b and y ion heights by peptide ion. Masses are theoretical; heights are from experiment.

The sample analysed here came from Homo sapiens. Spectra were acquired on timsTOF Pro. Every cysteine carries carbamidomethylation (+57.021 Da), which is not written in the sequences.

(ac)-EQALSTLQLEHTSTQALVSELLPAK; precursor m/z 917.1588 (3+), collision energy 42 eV
[300.119,362] = b2;[315.203,952] = y3
[371.156,724] = b3;[428.287,330] = y4
[484.240,433] = b4;[485.303,472] = y9++
[541.371,574] = y5;[571.272,834] = b5
[635.374,362] = y12++;[670.413,94] = y6
[672.320,393] = b6;[740.868,456] = b13++
[757.445,999] = y7;[785.404,480] = b7
[797.944,322] = y15++;[856.514,378] = y8
[862.465,551] = y16++;[890.939,496] = b16++
[913.463,401] = b8;[919.007,739] = y17++
[947.481,181] = b17++;[969.598,338] = y9
[983.036,543] = y18++;[1026.547,79] = b9
[1039.578,527] = y19++;[1040.531,212] = b19++
[1040.635,212] = y10;[1090.102,464] = y20++
[1105.053,315] = b20++;[1133.618,425] = y21++
[1161.595,307] = b21++;[1190.160,684] = y22++
[1225.679,94] = y23++;[1269.741,181] = y12
[1289.708,496] = y24++

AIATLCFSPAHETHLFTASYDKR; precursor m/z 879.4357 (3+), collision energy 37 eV
[256.166,411] = b3;[303.214,719] = y2
[357.213,999] = b4;[418.241,261] = y3
[470.297,719] = b5;[619.320,765] = y10++
[630.328,411] = b6;[669.844,373] = y11++
[734.365,495] = y12++;[777.396,541] = b7
[802.894,467] = y13++;[825.409,644] = b15++
[840.421,364] = y7;[864.428,93] = b8
[886.939,401] = y15++;[930.455,635] = y16++
[987.489,93] = y8;[1003.990,625] = y17++
[1084.005,504] = y18++;[1140.547,523] = y19++
[1167.547,644] = b21++;[1169.577,401] = b11
[1191.071,383] = y20++;[1226.589,261] = y21++
[1298.620,327] = b12

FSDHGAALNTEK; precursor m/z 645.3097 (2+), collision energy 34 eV
[276.155,752] = y2;[377.203,524] = y3
[487.194,544] = b4;[491.246,534] = y4
[544.215,396] = b5;[615.252,228] = b6
[675.367,406] = y6;[686.289,465] = b7
[746.404,999] = y7;[799.373,772] = b8
[803.426,712] = y8;[913.416,702] = b9
[940.485,376] = y9;[1014.464,475] = b10
[1055.512,119] = y10;[1143.506,544] = b11

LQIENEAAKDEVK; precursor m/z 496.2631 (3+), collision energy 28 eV
[242.150,147] = b2;[246.181,441] = y2
[375.224,429] = y3;[380.714,676] = y7++
[445.235,165] = y8++;[484.277,364] = b4
[490.251,517] = y4;[502.256,764] = y9++
[556.783,194] = b10++;[566.778,535] = y10++
[618.346,353] = y5;[623.320,353] = y11++
[670.838,241] = b12++;[689.383,699] = y6
[727.362,317] = b6;[760.420,852] = y7
[889.463,517] = y8;[1003.505,999] = y9
[1132.548,71] = y10

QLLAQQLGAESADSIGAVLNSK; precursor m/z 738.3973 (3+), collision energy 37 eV
[234.145,109] = y2;[242.150,363] = b2
[348.188,192] = y3;[355.234,152] = b3
[426.271,289] = b4;[461.272,279] = y4
[554.330,211] = b5;[560.340,140] = y5
[631.377,292] = y6;[645.830,357] = y13++
[682.388,438] = b6;[688.399,999] = y7
[709.860,180] = y15++;[795.472,174] = b7
[801.483,285] = y8;[852.494,350] = b8
[888.515,124] = y9;[923.531,143] = b9
[986.521,214] = y20++;[1003.542,211] = y10
[1052.573,109] = b10;[1074.579,158] = y11
[1139.605,155] = b11;[1161.611,168] = y12
[1290.654,93] = y13;[1361.691,124] = y14
[1412.702,71] = b14

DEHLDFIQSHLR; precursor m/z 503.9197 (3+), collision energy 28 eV
[213.135,165] = y3++;[256.651,216] = y4++
[288.203,161] = y2;[320.680,171] = y5++
[377.222,154] = y6++;[382.136,346] = b3
[425.262,66] = y3;[450.756,148] = y7++
[495.220,156] = b4;[508.270,350] = y8++
[512.294,999] = y4;[564.812,192] = y9++
[610.247,350] = b5;[633.341,131] = y10++
[640.353,376] = y5;[753.437,179] = y6
[757.315,408] = b6;[870.399,85] = b7
[900.505,72] = y7;[998.458,72] = b8
[1015.532,93] = y8;[1085.490,38] = b9
[1128.616,53] = y9

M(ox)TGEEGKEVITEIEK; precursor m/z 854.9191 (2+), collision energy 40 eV
[249.090,273] = b2;[276.155,265] = y2
[306.112,470] = b3;[389.239,452] = y3
[435.154,666] = b4;[518.282,324] = y4
[564.197,444] = b5;[619.330,999] = y5
[621.218,265] = b6;[732.414,367] = y6
[831.482,350] = y7;[878.356,461] = b8
[960.525,376] = y8;[977.424,418] = b9
[1088.620,359] = y9;[1090.509,418] = b10
[1145.641,324] = y10;[1191.556,188] = b11
[1274.684,205] = y11;[1433.683,205] = b13

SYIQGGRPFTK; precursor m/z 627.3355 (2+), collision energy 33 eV
[251.103,205] = b2;[364.187,158] = b3
[492.245,320] = b4;[492.282,186] = y4
[549.267,126] = b5;[648.383,217] = y5
[705.404,154] = y6;[762.389,87] = b7
[762.426,999] = y7;[859.442,83] = b8
[890.484,762] = y8;[1003.568,521] = y9

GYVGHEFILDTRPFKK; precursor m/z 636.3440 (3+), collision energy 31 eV
[221.092,199] = b2;[320.160,379] = b3
[388.742,788] = y6++;[422.276,265] = y3
[502.798,602] = y8++;[514.241,367] = b5
[519.329,578] = y4;[632.874,367] = y10++
[643.283,523] = b6;[675.430,403] = y5
[694.852,385] = b12++;[697.396,475] = y11++
[765.925,421] = y12++;[776.478,849] = y6
[790.352,319] = b7;[794.436,999] = y13++
[843.970,415] = y14++;[880.960,337] = b15++
[891.505,481] = y7;[903.436,355] = b8
[1004.589,307] = y8;[1117.673,409] = y9
[1131.547,132] = b10